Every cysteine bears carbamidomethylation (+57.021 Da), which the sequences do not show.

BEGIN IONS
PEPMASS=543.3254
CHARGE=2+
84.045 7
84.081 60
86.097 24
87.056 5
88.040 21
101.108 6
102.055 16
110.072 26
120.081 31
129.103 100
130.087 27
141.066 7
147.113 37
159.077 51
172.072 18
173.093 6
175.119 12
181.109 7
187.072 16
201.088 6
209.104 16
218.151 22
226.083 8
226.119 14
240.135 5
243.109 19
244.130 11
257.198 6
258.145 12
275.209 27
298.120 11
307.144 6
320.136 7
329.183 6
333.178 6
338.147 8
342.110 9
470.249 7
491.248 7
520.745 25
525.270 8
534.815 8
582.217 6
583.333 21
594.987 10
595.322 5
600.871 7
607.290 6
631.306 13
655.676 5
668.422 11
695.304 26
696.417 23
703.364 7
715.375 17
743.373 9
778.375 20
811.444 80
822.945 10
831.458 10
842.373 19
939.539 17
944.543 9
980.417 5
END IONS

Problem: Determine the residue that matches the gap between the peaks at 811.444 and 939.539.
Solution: The distance between the peaks is 128.095, which fits the residue mass of lysine (K), 128.095.

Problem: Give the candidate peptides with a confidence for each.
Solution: (+42.01)-VIERGVN(+0.98)KK (probable)

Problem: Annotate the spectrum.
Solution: 84.045: immonium E-H2O; 84.081: immonium K-NH3; 86.097: immonium L/I; 101.108: immonium K; 102.055: immonium E; 129.103: y1-H2O; 130.087: y1-NH3; 147.113: y1; 257.198: y2-H2O; 275.209: y2; 470.249: b8²⁺; 534.815: prec-NH3²⁺; 696.417: b6; 811.444: b7; 831.458: y7; 939.539: b8; 944.543: y8

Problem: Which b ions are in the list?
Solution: b6, b7 and b8.